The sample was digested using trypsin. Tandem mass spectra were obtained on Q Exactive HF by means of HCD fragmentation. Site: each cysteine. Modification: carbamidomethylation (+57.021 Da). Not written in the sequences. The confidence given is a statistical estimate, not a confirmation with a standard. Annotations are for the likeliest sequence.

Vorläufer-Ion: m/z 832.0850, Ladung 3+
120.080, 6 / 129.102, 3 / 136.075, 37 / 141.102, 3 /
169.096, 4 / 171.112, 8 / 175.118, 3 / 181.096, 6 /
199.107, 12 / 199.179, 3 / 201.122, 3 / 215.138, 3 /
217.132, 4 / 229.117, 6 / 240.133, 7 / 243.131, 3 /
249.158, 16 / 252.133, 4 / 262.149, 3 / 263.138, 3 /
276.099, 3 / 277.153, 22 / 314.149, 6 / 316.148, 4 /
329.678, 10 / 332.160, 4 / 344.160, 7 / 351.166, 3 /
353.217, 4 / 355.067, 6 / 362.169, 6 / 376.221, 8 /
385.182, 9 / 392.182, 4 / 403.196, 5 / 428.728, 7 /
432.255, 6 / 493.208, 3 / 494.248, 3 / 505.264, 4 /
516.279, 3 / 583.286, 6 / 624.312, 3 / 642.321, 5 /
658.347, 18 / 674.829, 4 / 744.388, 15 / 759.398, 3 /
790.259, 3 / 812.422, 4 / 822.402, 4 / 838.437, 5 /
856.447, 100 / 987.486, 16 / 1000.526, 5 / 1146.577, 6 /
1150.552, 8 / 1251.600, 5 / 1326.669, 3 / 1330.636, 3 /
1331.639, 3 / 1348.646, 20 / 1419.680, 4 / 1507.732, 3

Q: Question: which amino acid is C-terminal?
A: R, that is, arginine.

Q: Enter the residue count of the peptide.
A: The peptide has 23 residues.

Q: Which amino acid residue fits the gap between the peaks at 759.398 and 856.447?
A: It works out to 97.049, which fits proline (P) (residue mass 97.053).

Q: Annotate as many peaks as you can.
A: 175.118 (y1 +R), 262.149 (y2 +S), 432.255 (y4 +AV), 658.347 (y6 +PE), 329.678 (y6(2+)), 759.398 (y7 +T), 856.447 (y8 +P), 428.728 (y8(2+)), 987.486 (y9 +M), 494.248 (y9(2+)), 1150.552 (y10 +Y), 1251.600 (y11 +T), 1348.646 (y12 +P), 674.829 (y12(2+)), 1419.680 (y13 +A), 277.153 (b2 +LY), 376.221 (b3 +V), 505.264 (b4 +E), 744.388 (b7 +PAA), 1146.577 (b11), 1507.732 (b14 +PTY), 838.437 (y8-18), 1330.636 (y12-18), 1326.669 (b13-18), 249.158 (a2), 141.102 (int PA-28), 169.096 (int PA), 171.112 (int AV), 181.096 (int PT-18), 199.107 (int PT), 201.122 (int VE-28), 229.117 (int VE), 240.133 (int PAA), 263.138 (int YV), 314.149 (int PFS-18), 332.160 (int PFS), 344.160 (int PTY-18), 362.169 (int PTY), 392.182 (int YVE), 403.196 (int APFS), 493.208 (int PTYM), 120.080 (imm. F), 136.075 (imm. Y), 1331.639 (y12-18 M+1)

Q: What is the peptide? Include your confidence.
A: LYVEPAAPFSAPTYMPTPEAVSR
Conf.: probable

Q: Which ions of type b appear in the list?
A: b2, b3, b4, b7, b11 and b14.

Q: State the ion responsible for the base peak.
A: m/z 856.447 is y8: the last 8 residues (PTPEAVSR), charge 1+.

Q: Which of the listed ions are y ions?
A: y1, y2, y4, y6, y7, y8, y9, y10, y11, y12 and y13.

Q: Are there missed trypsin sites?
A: It has none.